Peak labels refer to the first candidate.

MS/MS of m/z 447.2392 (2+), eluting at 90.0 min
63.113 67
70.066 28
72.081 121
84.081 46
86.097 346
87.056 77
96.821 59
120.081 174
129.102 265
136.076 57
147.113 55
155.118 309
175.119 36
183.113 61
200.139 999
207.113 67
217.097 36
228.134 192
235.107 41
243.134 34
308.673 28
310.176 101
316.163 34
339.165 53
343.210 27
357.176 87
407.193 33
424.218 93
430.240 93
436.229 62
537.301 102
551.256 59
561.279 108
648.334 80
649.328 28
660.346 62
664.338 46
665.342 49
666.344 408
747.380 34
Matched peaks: y1 +K 147.113, y2 +Y 310.176, y3 +N 424.218, y4 +L 537.301, y5 +E 666.344, b2 +(cam)-GI 228.134, b3 +E 357.176, y1-H2O 129.102, y3-NH3 407.193, y5-H2O 648.334, b3-H2O 339.165, a1 87.056, a2 200.139, internal IE 243.134, immonium K-NH3 84.081, immonium L/I 86.097, immonium Y 136.076
Candidate: (cam)-GIELNYK
Posterior probability: 60%
Alternatives: anything else 40%

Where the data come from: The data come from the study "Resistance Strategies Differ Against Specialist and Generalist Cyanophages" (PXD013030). Experimental condition: organism: Synechococcus; treatment: cyanophage infection. Digestion protease: trypsin. For these measurements the instrument was Q Exactive and fragmentation was done by HCD.